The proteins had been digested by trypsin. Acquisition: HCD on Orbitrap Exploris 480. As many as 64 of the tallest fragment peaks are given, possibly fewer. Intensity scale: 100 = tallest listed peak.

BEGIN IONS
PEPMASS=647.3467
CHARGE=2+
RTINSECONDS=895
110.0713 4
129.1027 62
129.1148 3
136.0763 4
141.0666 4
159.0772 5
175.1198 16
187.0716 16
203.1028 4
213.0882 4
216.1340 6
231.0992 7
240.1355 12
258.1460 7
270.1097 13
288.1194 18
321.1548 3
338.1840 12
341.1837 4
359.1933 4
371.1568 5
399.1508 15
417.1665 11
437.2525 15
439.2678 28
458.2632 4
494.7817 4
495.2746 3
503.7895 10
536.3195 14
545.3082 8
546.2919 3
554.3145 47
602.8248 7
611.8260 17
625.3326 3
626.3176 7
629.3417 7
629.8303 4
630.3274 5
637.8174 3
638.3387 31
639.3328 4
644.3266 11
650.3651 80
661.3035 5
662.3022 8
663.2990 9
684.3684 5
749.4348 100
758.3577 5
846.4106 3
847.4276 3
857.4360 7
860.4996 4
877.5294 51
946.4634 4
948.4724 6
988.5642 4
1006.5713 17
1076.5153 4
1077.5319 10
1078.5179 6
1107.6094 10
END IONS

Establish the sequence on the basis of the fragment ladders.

With a charge of 2+, the precursor at m/z 647.3467 amounts to 1292.679 Da as a neutral molecule.

The y series goes from the C-terminus, and its starting value is water plus a proton (19.018):
y1 175.1198: +156.1020 = R
y2 338.1840: +163.0642 = Y
y3 437.2525: +99.0685 = V
y4 536.3195: +99.0670 = V
y5 650.3651: +114.0456 = N
y6 749.4348: +99.0697 = V
y7 877.5294: +128.0946 = K
y8 1006.5713: +129.0419 = E
y9 1107.6094: +101.0381 = T
From the last y ion up to MH+: 186.08 = a gap that fits W, or A + D, or E + G (order open)

b ladder (N-terminus first), start = proton (1.007):
b 187.0716: +186.0643 = a gap that fits W, or A + D, or E + G (order open)
b 288.1194: +101.0478 = T
b 417.1665: +129.0471 = E
b 644.3266: +227.1601 = a gap that fits K + V (order open)
b 857.4360: +213.1094 = a gap that fits G + R, or N + V (order open)
Remainder from the last b ion to MH+ minus water: 418.24 = a gap, not read here

Result: [186.0643 Da]TEKVNVVYR, incomplete where a mass is shown.

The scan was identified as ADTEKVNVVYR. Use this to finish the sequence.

The gap of 186.0643 is AD, calculated 186.064.
Whole peptide: calculated 1292.672 Da, measured 1292.679.

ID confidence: 99%
Peak identities: 175.12 y1 | 338.18 y2 | 437.25 y3 | 536.32 y4 | 650.37 y5 | 749.43 y6 | 877.53 y7 | 439.27 y7²⁺ | 1006.57 y8 | 503.79 y8²⁺ | 1107.61 y9 | 554.31 y9²⁺ | 611.83 y10²⁺ | 187.07 b2 | 288.12 b3 | 417.17 b4 | 644.33 b6 | 857.44 b8 | 321.15 y2-NH3 | 860.50 y7-NH3 | 988.56 y8-H2O | 494.78 y8-H2O²⁺ | 495.27 y8-NH3²⁺ | 545.31 y9-H2O²⁺ | 602.82 y10-H2O²⁺ | 270.11 b3-H2O | 399.15 b4-H2O | 626.32 b6-H2O | 159.08 a2 | 638.34 p-H2O²⁺ | 203.10 internal TE-CO | 213.09 internal TE-H2O | 231.10 internal TE | 240.14 internal EK-H2O | 258.15 internal EK | 341.18 internal TEK-H2O | 359.19 internal TEK | 458.26 internal TEKV | 129.11 immonium R | 136.08 immonium Y